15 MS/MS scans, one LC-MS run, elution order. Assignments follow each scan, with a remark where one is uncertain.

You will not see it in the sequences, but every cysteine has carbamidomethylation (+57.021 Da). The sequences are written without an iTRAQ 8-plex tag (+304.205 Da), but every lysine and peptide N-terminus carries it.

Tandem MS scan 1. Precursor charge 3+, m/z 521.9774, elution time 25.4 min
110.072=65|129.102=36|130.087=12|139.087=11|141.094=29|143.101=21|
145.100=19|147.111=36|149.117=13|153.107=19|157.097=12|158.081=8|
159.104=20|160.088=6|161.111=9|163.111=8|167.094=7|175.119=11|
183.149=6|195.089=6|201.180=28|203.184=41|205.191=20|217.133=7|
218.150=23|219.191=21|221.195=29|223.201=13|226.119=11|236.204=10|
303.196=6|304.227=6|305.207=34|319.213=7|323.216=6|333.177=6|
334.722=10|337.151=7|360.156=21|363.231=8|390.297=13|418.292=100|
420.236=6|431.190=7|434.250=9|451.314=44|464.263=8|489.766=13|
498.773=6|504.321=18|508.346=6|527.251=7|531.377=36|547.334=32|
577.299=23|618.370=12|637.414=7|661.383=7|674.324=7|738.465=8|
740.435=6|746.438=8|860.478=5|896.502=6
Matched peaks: 451.314 -> y1; 637.414 -> y3; 319.213 -> y3 2+; 420.236 -> y5 2+; 896.502 -> y6; 418.292 -> b1; 531.377 -> b2; 334.722 -> b3 2+; 363.231 -> b4 2+; 464.263 -> b6 2+; 498.773 -> b7-H2O 2+; 390.297 -> a1; 110.072 -> imm H
Peptide call: IIHGSDSVK
Confidence in the match: probable
Molecular formula: C55[13C]14H118N18[15N]2O20
Theoretical neutral mass: 1562.9242 Da
Matched intensity: 30%
Residues the ladder does not order: S5-D6, S7-V8

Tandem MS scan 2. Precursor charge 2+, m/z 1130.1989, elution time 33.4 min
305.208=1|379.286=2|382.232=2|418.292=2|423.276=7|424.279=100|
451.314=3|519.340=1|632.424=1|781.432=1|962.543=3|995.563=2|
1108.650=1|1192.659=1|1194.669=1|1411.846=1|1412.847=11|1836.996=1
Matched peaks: 451.314 -> y1; 418.292 -> b1; 519.340 -> b2; 632.424 -> b3; 962.543 -> b6; 305.208 -> cleaved tag
Peptide call: ITITNDKGRLSK at M+1
Confidence in the match: probable
Molecular formula: C78[13C]21H176N27[15N]3O28
Theoretical neutral mass: 2257.3886 Da
Matched intensity: 8%
Residues the ladder does not order: T4-D6, K7-S11

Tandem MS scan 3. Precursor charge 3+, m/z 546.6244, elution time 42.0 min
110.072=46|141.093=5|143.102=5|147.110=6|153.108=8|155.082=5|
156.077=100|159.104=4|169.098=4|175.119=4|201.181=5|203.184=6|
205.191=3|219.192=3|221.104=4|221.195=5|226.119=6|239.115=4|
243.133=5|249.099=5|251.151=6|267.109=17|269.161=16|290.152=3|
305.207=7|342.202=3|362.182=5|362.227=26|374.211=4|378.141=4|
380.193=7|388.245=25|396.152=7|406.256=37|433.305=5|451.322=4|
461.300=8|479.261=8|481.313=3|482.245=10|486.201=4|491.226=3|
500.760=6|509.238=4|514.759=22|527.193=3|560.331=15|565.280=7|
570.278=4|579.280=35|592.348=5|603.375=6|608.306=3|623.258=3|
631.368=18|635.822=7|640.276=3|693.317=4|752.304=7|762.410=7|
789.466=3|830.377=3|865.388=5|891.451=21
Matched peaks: 156.077 -> y1; 269.161 -> y2; 481.313 -> y4; 374.211 -> y6 2+; 406.256 -> b1; 560.331 -> b3; 631.368 -> b4; 762.410 -> b5; 891.451 -> b6; 514.759 -> b7 2+; 579.280 -> b8 2+; 635.822 -> b9 2+; 251.151 -> y2-H2O; 592.348 -> y5-H2O; 570.278 -> b8-H2O 2+; 603.375 -> a4; 155.082 -> PG internal; 226.119 -> PGA internal; 239.115 -> EH-CO internal; 243.133 -> EL internal; 249.099 -> EH-H2O internal; 267.109 -> EH internal; 342.202 -> ELV internal; 362.182 -> HEL-H2O internal; 378.141 -> EHE-H2O internal; 380.193 -> HEL internal; 396.152 -> EHE internal; 479.261 -> HELV internal; 486.201 -> PGAME internal; 527.193 -> MEHE internal; 623.258 -> PGAMEH internal; 110.072 -> imm H
Peptide call: TPGAMEHELVLH
Confidence in the match: secure
Molecular formula: C65[13C]7H116N19[15N]O21S
Theoretical neutral mass: 1636.8550 Da
Matched intensity: 69%
Residues the ladder does not order: P2-G3

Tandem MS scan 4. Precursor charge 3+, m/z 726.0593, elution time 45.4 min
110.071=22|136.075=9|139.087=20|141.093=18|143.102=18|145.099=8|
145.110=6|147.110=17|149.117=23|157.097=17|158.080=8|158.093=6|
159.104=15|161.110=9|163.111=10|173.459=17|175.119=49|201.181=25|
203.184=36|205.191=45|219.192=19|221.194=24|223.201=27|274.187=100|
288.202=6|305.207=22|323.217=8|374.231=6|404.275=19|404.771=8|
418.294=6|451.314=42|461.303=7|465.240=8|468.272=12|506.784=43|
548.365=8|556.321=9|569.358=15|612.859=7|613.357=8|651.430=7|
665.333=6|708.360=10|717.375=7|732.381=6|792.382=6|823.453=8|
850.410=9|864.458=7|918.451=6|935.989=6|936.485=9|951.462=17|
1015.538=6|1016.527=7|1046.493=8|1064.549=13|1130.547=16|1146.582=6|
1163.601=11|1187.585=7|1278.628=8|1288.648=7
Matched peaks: 175.119 -> y1; 274.187 -> y2; 665.333 -> y5; 850.410 -> y7; 951.462 -> y8; 1064.549 -> y9; 1163.601 -> y10; 1278.628 -> y11; 465.240 -> b1; 506.784 -> b3 2+; 556.321 -> b4 2+; 612.859 -> b5 2+; 158.093 -> y1-NH3; 1146.582 -> y10-NH3; 613.357 -> b5 2+ isotope
Peptide call: CKDVLTGQEFDVR at M+1
Confidence in the match: secure
Molecular formula: C80[13C]14H155N25[15N]2O29S
Theoretical neutral mass: 2174.1615 Da
Matched intensity: 31%
Residues the ladder does not order: G7-Q8, E9-D11

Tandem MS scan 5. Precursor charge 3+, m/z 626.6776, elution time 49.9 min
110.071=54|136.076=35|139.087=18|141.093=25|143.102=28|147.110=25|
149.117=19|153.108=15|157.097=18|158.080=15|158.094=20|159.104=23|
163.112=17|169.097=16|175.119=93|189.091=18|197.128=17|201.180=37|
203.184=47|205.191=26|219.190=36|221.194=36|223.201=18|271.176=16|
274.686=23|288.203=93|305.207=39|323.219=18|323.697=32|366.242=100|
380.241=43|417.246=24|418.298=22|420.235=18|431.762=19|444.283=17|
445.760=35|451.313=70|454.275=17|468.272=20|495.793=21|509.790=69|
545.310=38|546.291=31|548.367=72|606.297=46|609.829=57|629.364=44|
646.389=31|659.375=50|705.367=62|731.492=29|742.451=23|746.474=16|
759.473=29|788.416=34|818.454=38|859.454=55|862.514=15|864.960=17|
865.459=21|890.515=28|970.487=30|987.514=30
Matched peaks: 175.119 -> y1; 288.203 -> y2; 417.246 -> y3; 546.291 -> y4; 659.375 -> y5; 788.416 -> y6; 859.454 -> y7; 987.514 -> y8; 646.389 -> b3; 323.697 -> b3 2+; 759.473 -> b4; 380.241 -> b4 2+; 890.515 -> b5; 445.760 -> b5 2+; 509.790 -> b6 2+; 545.310 -> b7 2+; 609.829 -> b8 2+; 158.094 -> y1-NH3; 271.176 -> y2-NH3; 970.487 -> y8-NH3; 629.364 -> b3-NH3; 742.451 -> b4-NH3
Peptide call: RANLMQAEIEELR at M+1
Confidence in the match: secure
Molecular formula: C72[13C]7H137N24[15N]O25S
Theoretical neutral mass: 1876.0143 Da
Matched intensity: 42%
Residues the ladder does not order: R1-N3

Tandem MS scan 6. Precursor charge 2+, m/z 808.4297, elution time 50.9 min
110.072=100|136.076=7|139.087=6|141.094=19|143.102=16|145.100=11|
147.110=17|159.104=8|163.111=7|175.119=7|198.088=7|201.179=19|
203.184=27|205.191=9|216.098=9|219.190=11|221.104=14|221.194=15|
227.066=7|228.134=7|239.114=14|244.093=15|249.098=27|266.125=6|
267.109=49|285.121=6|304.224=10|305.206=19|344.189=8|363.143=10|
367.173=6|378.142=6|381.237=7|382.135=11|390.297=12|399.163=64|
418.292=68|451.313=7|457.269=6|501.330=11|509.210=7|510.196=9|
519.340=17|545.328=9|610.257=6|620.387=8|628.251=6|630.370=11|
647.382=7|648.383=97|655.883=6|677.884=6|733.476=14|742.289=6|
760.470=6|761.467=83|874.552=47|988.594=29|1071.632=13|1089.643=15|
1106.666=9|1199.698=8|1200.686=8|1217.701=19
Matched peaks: 399.163 -> y3; 418.292 -> b1; 519.340 -> b2; 648.383 -> b3; 761.467 -> b4; 874.552 -> b5; 988.594 -> b6; 1089.643 -> b7; 1217.701 -> b8; 677.884 -> b9 2+; 244.093 -> y2-H2O; 382.135 -> y3-NH3; 509.210 -> y4-H2O; 510.196 -> y4-NH3; 610.257 -> y5-H2O; 363.143 -> y6-NH3 2+; 501.330 -> b2-H2O; 630.370 -> b3-H2O; 1071.632 -> b7-H2O; 1199.698 -> b8-H2O; 1200.686 -> b8-NH3; 390.297 -> a1; 620.387 -> a3; 733.476 -> a4; 198.088 -> NT-H2O internal; 216.098 -> NT internal; 228.134 -> IN internal; 239.114 -> HE-CO internal; 249.098 -> HE-H2O internal; 266.125 -> QH internal; 267.109 -> HE internal; 367.173 -> TQH internal; 110.072 -> imm H
Peptide call: LTEIINTQHEN
Confidence in the match: secure
Molecular formula: C62[13C]7H114N19[15N]O24
Theoretical neutral mass: 1614.8520 Da
Matched intensity: 72%
Residues the ladder does not order: E10-N11

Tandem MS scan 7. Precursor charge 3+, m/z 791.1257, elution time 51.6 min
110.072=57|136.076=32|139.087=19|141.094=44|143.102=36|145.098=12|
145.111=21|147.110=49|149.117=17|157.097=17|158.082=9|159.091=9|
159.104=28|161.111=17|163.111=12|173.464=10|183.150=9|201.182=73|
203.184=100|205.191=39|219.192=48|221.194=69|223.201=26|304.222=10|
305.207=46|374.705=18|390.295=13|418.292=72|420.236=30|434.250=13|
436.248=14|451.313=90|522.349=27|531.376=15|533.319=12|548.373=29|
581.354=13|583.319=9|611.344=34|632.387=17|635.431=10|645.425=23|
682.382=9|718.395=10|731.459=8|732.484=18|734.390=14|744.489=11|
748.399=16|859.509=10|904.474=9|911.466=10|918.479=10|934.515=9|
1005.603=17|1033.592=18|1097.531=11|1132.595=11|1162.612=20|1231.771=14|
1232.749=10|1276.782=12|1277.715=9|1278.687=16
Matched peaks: 451.313 -> y1; 522.349 -> y2; 635.431 -> y3; 418.292 -> b1; 581.354 -> b2; 390.295 -> a1; 136.076 -> imm Y; 305.207 -> cleaved tag
Peptide call: LYIDSYEKDLAK at M+1
Confidence in the match: uncertain

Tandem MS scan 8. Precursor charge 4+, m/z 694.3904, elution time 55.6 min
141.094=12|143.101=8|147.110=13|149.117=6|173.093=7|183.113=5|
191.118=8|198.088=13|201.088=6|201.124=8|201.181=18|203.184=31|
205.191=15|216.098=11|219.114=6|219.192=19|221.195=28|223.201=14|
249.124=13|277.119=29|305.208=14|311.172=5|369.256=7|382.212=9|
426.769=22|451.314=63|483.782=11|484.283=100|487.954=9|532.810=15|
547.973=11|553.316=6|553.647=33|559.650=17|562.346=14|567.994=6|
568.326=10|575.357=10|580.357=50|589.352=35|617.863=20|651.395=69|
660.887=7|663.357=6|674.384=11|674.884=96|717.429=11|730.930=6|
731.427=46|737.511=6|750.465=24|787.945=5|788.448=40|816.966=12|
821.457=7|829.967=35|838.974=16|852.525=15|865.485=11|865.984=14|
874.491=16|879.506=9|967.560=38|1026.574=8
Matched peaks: 451.314 -> y1; 580.357 -> y2; 651.395 -> y3; 750.465 -> y4; 879.506 -> y5; 1026.574 -> y6; 737.511 -> b1; 369.256 -> b1 2+; 852.525 -> b2; 426.769 -> b2 2+; 967.560 -> b3; 484.283 -> b3 2+; 532.810 -> b4 2+; 589.352 -> b5 2+; 617.863 -> b6 2+; 674.884 -> b7 2+; 731.427 -> b8 2+; 788.448 -> b9 2+; 838.974 -> b10 2+; 874.491 -> b11 2+; 562.346 -> y2-H2O; 829.967 -> b10-H2O 2+; 865.485 -> b11-H2O 2+; 865.984 -> b11-NH3 2+; 173.093 -> TA internal; 191.118 -> AF-CO internal; 198.088 -> NT-H2O internal; 216.098 -> NT internal; 219.114 -> AF internal; 249.124 -> FE-CO internal; 277.119 -> FE internal
Peptide call: KDDPIGNLNTAFEVAEK at M+1
Confidence in the match: secure
Molecular formula: C102[13C]21H201N30[15N]3O38
Theoretical neutral mass: 2772.5426 Da
Matched intensity: 69%
Residues the ladder does not order: none

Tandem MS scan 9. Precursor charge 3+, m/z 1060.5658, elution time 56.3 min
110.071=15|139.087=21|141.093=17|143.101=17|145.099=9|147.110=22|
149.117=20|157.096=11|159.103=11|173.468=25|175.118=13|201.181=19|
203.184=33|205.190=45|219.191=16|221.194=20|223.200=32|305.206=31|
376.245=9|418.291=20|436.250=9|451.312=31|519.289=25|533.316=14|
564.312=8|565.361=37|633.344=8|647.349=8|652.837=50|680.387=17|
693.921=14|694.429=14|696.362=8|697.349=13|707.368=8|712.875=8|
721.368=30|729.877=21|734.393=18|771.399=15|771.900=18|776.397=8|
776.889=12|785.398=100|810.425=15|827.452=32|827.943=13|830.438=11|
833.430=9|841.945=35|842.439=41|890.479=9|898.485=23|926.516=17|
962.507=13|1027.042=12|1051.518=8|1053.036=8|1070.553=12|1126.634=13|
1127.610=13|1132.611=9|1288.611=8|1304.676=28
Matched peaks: 451.312 -> y1; 565.361 -> y2; 680.387 -> y3; 827.452 -> y4; 926.516 -> y5; 1126.634 -> y7; 734.393 -> b4; 1132.611 -> b7; 1304.676 -> b9; 652.837 -> b9 2+; 721.368 -> b10 2+; 785.398 -> b11 2+; 841.945 -> b12 2+; 898.485 -> b13 2+; 962.507 -> b14 2+; 1027.042 -> b15 2+; 1070.553 -> b16 2+; 810.425 -> y4-NH3; 776.397 -> b11-H2O 2+; 776.889 -> b11-NH3 2+; 833.430 -> b12-NH3 2+; 110.071 -> imm H
Peptide call: SNIDRLEGDHQLLQESLVFDNK at M+1
Confidence in the match: secure
Molecular formula: C124[13C]14H224N38[15N]2O45
Theoretical neutral mass: 3177.6880 Da
Matched intensity: 44%
Residues the ladder does not order: S1-D4, R5-E7, G8-D9

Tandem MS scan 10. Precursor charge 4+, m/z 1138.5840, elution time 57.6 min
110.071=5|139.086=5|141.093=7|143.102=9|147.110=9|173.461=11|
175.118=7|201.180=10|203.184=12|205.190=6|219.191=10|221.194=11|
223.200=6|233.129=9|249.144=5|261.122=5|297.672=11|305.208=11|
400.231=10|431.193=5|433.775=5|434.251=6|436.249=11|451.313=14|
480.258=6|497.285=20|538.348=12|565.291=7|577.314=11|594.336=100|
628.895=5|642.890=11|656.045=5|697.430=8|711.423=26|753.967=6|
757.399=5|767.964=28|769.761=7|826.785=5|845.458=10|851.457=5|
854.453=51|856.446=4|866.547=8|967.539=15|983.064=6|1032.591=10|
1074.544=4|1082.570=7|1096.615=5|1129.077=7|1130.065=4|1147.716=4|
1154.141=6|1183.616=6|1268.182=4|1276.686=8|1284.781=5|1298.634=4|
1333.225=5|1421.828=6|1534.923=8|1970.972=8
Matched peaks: 175.118 -> y1; 400.231 -> y3; 497.285 -> y4; 249.144 -> y4 2+; 594.336 -> y5; 297.672 -> y5 2+; 757.399 -> y6; 854.453 -> y7; 967.539 -> y8; 1082.570 -> y9; 1183.616 -> y10; 1298.634 -> y11; 434.251 -> b1; 866.547 -> b2; 433.775 -> b2 2+; 1147.716 -> b5; 1284.781 -> b6; 642.890 -> b6 2+; 1421.828 -> b7; 711.423 -> b7 2+; 1534.923 -> b8; 767.964 -> b8 2+; 983.064 -> b12 2+; 1032.591 -> b13 2+; 1096.615 -> b14 2+; 1154.141 -> b15 2+; 769.761 -> b15 3+; 1276.686 -> b18 2+; 851.457 -> b18 3+; 1333.225 -> b19 2+; 480.258 -> y4-NH3; 577.314 -> y5-NH3; 1268.182 -> b18-NH3 2+; 233.129 -> PY-CO internal; 261.122 -> PY internal; 431.193 -> PGFE internal; 110.071 -> imm H
Peptide call: EKPAIHHIPGFEVQDTSGILEESEDTDLPYPPPQR at M+1
Confidence in the match: secure
Molecular formula: C189[13C]14H313N51[15N]2O65
Theoretical neutral mass: 4549.3226 Da
Matched intensity: 67%
Residues the ladder does not order: P3-I5, P9-E12, T16-G18, L20-E24, P33-Q34

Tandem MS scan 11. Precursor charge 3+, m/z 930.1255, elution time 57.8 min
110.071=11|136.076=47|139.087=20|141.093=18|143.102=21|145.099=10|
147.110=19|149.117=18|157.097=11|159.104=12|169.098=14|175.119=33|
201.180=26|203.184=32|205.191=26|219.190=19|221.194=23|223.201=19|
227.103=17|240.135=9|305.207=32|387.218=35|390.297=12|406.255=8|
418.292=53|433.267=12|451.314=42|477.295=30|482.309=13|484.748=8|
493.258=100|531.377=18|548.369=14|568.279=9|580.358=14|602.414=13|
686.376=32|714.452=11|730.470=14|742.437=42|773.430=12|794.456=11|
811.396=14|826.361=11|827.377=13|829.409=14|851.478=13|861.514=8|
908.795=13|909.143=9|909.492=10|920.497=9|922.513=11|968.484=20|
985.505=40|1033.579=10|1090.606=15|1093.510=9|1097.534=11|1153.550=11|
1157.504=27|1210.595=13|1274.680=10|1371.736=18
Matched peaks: 175.119 -> y1; 773.430 -> y6; 387.218 -> y6 2+; 985.505 -> y8; 493.258 -> y8 2+; 418.292 -> b1; 531.377 -> b2; 602.414 -> b3; 730.470 -> b4; 861.514 -> b5; 968.484 -> y8-NH3; 484.748 -> y8-NH3 2+; 1210.595 -> y10-H2O; 390.297 -> a1; 136.076 -> imm Y
Peptide call: ILAQMTGTEYM[Oxidation]QDPDEEALRR at M+1
Confidence in the match: favoured
Alternatives: ILAQM[Oxidation]TGTEYMQDPDEEALRR at M+1 [outside chance]

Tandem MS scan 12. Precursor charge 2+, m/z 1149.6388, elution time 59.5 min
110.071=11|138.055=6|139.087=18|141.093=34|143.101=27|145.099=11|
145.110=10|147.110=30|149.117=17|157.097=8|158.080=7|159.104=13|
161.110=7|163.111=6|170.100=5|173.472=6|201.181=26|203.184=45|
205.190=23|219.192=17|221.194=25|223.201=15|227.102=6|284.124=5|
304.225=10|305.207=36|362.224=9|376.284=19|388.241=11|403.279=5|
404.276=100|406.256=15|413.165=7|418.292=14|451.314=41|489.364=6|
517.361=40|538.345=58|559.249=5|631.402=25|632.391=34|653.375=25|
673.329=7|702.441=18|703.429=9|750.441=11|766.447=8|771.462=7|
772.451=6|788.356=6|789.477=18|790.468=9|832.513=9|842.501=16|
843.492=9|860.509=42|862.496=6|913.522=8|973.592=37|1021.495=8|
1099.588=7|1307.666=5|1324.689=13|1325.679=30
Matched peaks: 451.314 -> y1; 538.345 -> y2; 653.375 -> y3; 766.447 -> y4; 913.522 -> y5; 1099.588 -> y7; 1325.679 -> y9; 404.276 -> b1; 517.361 -> b2; 631.402 -> b3; 702.441 -> b4; 789.477 -> b5; 860.509 -> b6; 973.592 -> b7; 1307.666 -> y9-H2O; 771.462 -> b5-H2O; 772.451 -> b5-NH3; 842.501 -> b6-H2O; 843.492 -> b6-NH3; 376.284 -> a1; 489.364 -> a2; 832.513 -> a6; 227.102 -> PE internal; 284.124 -> PEG internal; 413.165 -> PEGQ[Deamidated] internal
Peptide call: VLNASAIPEGQ[Deamidated]FIDSK
Confidence in the match: probable
Molecular formula: C89[13C]14H168N24[15N]2O32
Theoretical neutral mass: 2297.2728 Da
Matched intensity: 49%
Residues the ladder does not order: P8-E9, G10-Q11

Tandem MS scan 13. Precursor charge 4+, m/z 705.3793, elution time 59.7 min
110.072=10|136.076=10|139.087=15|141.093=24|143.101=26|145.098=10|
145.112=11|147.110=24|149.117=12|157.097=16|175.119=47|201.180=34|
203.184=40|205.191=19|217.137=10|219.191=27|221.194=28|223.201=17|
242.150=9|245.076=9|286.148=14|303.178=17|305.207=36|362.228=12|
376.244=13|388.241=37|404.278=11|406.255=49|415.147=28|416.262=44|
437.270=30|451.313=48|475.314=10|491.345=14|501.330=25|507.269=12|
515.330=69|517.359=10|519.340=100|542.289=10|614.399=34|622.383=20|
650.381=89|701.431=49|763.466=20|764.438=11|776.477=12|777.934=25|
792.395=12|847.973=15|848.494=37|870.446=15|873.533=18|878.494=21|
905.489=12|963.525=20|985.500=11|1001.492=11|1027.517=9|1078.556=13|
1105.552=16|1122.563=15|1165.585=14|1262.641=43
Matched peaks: 175.119 -> y1; 303.178 -> y2; 416.262 -> y3; 515.330 -> y4; 614.399 -> y5; 701.431 -> y6; 848.494 -> y7; 963.525 -> y8; 1078.556 -> y9; 1165.585 -> y10; 1262.641 -> y11; 847.973 -> y12 2+; 905.489 -> y13 2+; 1027.517 -> y15 2+; 406.255 -> b1; 519.340 -> b2; 650.381 -> b3; 763.466 -> b4; 878.494 -> b5; 1122.563 -> b7; 777.934 -> b8 2+; 286.148 -> y2-NH3; 501.330 -> b2-H2O; 1105.552 -> b7-NH3; 491.345 -> a2; 622.383 -> a3; 242.150 -> LQ internal; 245.076 -> N[Deamidated]E internal; 415.147 -> PSDD internal
Peptide call: TLMLN[Deamidated]EDKPSDDFSVVLQR at M+2
Confidence in the match: probable
Molecular formula: C109[13C]14H202N30[15N]2O40S
Theoretical neutral mass: 2815.4887 Da
Matched intensity: 57%
Residues the ladder does not order: none

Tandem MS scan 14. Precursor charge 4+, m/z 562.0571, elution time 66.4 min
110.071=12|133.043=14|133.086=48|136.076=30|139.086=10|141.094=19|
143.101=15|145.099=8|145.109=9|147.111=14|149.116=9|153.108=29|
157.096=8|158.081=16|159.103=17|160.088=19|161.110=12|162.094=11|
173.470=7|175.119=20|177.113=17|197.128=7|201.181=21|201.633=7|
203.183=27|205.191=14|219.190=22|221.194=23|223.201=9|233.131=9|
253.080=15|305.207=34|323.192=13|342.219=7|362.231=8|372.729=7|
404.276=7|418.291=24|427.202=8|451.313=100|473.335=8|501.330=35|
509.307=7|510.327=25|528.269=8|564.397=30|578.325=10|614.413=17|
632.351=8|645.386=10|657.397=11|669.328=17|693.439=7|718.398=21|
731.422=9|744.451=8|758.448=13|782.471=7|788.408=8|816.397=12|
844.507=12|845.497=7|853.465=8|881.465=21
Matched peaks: 451.313 -> y1; 564.397 -> y2; 782.471 -> y4; 816.397 -> y11 2+; 501.330 -> b2; 614.413 -> b3; 473.335 -> a2; 133.043 -> imm C(cam)
Peptide call: PVICATQM[Oxidation]LESMIK
Confidence in the match: favoured
Alternatives: PVICATQMLESM[Oxidation]IK [outside chance]

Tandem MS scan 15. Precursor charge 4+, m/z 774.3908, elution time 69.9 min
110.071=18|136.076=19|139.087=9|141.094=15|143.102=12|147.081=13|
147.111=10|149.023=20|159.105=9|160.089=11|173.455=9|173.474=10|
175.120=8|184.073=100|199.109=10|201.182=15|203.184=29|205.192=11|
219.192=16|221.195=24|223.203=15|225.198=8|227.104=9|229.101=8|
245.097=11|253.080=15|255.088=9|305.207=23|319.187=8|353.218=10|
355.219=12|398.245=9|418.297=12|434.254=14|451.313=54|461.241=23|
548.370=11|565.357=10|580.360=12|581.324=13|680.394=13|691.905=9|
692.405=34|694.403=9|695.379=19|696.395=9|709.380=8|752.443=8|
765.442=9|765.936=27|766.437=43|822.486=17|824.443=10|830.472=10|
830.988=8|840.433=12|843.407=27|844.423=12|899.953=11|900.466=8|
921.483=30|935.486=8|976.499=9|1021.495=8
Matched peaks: 451.313 -> y1; 580.360 -> y2; 695.379 -> y3; 824.443 -> y4; 921.483 -> y5; 461.241 -> y5 2+; 434.254 -> b1; 581.324 -> b2; 680.394 -> b3; 843.407 -> b12 2+; 899.953 -> b13 2+; 1021.495 -> b15-H2O 2+; 110.071 -> imm H
Peptide call: EFVEGTFTFHADLCTLPEDEK at M+1
Confidence in the match: secure
Molecular formula: C125[13C]14H209N31[15N]2O44S
Theoretical neutral mass: 3092.5262 Da
Matched intensity: 25%
Residues the ladder does not order: E4-D12, C14-L16

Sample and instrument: The sample was sourced from Sus scrofa domesticus. Weaned piglets were fed a control diet (1.31% lysine), a lysine-deficient diet (0.83%), or a lysine-deficient diet followed by rescue with the control level, to test whether satellite cells and the mTORC1 pathway mediate lysine-driven muscle growth. Longissimus dorsi muscle from day 28 was analysed by 8-plex iTRAQ proteomics, with the three diet groups multiplexed in each run. Digested with trypsin. Fragmentation was carried out by HCD, with Orbitrap Fusion as the instrument.